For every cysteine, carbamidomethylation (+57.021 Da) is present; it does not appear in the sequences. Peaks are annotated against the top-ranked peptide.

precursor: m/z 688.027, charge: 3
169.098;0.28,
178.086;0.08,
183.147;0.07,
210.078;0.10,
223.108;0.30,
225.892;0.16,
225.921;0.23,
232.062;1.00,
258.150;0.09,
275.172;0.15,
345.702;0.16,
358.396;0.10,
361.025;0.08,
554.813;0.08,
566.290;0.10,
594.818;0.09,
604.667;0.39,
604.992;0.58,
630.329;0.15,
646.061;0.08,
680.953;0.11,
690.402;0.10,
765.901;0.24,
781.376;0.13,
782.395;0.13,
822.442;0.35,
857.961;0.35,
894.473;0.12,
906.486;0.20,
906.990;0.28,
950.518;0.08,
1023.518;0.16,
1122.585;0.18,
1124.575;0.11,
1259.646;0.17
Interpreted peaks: [(275.172, "y2"), (566.290, "y4"), (781.376, "y6"), (894.473, "y7"), (1023.518, "y8"), (1122.585, "y9"), (1259.646, "y10"), (630.329, "y10^2"), (765.901, "y13^2"), (822.442, "y14^2"), (857.961, "y15^2"), (906.486, "y16^2"), (223.108, "a2"), (906.990, "y16^2 M+1")]
Match: YSPALGTIHVELSQYQQK, probability 0.99
Molecular formula: C93H144N24O29 | Bond coverage: 11 of 17

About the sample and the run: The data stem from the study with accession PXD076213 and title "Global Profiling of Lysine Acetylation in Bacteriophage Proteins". Protease used: trypsin. The spectra come from Q Exactive HF, and fragmentation was by HCD.